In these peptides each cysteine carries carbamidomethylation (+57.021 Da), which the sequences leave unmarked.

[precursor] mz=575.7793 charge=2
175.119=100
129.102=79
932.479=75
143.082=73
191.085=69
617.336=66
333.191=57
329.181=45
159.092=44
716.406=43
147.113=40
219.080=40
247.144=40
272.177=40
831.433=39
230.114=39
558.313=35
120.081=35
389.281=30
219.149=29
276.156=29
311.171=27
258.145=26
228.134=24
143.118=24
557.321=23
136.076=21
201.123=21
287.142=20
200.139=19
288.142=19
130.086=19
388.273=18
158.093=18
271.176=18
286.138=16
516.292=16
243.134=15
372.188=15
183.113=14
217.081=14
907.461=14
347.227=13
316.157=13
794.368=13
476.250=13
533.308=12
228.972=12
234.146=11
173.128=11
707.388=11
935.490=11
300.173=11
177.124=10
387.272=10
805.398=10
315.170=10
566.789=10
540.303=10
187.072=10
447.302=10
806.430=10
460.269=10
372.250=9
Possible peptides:
1. SMTDVTNGGIR (0.99)
PTMs: none
Molecular formula: C45H79N15O18S
Bond coverage: 6 of 10
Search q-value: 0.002
Cleavage: one end was not made by the enzyme
Residues whose order the peaks leave open: S1-M2, N7-I10
Peak annotations: y1 at 175.119; y5 at 516.292; y6 at 617.336; y7 at 716.406; y8 at 831.433; y9 at 932.479; b2 at 219.080; y1-NH3 at 158.093; y2-NH3 at 271.176; a2 at 191.085; GGI internal at 228.134; VTNG internal at 372.188

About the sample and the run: The sample: organism: Metallosphaera javensis; material: whole cells; treatment: none (host monoculture). The proteins were cleaved with trypsin. How were the spectra acquired? On Orbitrap Exploris 480, using HCD.